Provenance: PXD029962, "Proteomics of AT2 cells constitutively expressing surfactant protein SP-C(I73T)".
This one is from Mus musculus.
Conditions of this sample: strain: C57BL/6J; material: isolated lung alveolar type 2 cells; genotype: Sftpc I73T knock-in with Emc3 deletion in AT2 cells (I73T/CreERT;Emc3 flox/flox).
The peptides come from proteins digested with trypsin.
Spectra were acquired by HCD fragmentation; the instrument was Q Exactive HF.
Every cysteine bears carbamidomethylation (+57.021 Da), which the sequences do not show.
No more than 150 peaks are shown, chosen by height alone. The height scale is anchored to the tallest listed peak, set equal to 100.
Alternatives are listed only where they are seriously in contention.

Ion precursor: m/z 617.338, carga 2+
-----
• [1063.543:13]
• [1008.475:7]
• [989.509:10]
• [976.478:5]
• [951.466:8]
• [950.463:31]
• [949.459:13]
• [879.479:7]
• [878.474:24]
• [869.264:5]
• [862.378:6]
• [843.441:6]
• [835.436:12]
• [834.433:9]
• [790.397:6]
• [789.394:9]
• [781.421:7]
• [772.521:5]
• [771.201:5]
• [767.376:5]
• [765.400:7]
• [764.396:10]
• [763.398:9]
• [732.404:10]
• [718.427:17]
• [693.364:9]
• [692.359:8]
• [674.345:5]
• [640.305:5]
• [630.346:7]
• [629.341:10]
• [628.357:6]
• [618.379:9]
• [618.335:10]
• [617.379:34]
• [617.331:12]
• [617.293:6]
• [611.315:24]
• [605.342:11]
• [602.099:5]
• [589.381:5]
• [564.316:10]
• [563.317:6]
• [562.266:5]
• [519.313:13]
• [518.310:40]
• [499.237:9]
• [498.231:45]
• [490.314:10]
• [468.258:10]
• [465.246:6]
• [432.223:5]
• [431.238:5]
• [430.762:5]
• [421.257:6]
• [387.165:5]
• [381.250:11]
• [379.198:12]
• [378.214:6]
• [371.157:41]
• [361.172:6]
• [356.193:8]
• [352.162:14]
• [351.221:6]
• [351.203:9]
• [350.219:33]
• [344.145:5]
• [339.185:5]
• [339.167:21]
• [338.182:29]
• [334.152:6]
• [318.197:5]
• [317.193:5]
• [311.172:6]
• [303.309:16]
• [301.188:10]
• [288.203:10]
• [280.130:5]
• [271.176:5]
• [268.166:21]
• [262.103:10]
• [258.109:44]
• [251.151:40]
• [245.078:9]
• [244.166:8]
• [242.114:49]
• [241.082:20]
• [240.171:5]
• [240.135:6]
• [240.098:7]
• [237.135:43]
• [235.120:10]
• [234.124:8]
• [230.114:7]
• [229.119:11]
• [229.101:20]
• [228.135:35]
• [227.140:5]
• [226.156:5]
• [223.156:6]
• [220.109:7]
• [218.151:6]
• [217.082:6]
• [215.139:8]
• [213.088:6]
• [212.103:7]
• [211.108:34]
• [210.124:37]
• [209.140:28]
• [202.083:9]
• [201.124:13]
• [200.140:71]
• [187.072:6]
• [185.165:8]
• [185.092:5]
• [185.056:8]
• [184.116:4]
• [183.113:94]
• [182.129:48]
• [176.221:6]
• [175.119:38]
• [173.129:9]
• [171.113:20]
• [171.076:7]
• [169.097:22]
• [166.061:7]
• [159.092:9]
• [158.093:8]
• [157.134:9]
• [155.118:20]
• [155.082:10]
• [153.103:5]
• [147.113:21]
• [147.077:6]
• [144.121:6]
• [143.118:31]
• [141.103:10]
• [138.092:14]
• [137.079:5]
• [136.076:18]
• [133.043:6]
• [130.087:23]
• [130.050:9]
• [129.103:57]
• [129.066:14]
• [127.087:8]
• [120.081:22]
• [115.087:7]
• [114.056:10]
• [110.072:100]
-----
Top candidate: QVQPAVLHVDQ
P(correct): 0.99
Mods: none
Chemical formula: C54H88N16O17
From protein: Caveolae-associated protein 2 (Cavin2, Q63918)
Organism: Mus musculus
Neutral mass: 1232.661 Da
Residues the ladder does not order: Q1-V2, A5-V6
Explained peaks: 110.072 (immonium H), 129.066 (y(1)-H2O), 130.050 (y(1)-NH3), 147.077 (y(1)), 200.140 (a(2)), 210.124 (b(2)-H2O), 211.108 (b(2)-NH3), 228.135 (b(2)), 245.078 (y(2)-NH3), 262.103 (y(2)), 268.166 (int. PAV), 338.182 (b(3)-H2O), 339.167 (b(3)-NH3), 339.185 (b(3)-H2O isotope), 344.145 (y(3)-NH3), 350.219 (int. VLH), 351.221 (int. VLH isotope), 352.162 (int. HVD), 356.193 (b(3)), 361.172 (y(3)), 381.250 (int. PAVL), 421.257 (int. AVLH), 465.246 (int. LHVD), 498.231 (y(4)), 499.237 (y(4) isotope), 518.310 (int. PAVLH), 519.313 (int. PAVLH isotope), 605.342 (b(6)-H2O), 611.315 (y(5)), 617.331 (prec^2), 617.379 (int. PAVLHV), 618.379 (int. PAVLHV isotope), 693.364 (y(6)-NH3), 718.427 (b(7)-H2O), 764.396 (y(7)-NH3), 765.400 (y(7)-NH3 isotope), 781.421 (y(7)), 878.474 (y(8)), 879.479 (y(8) isotope), 989.509 (y(9)-NH3)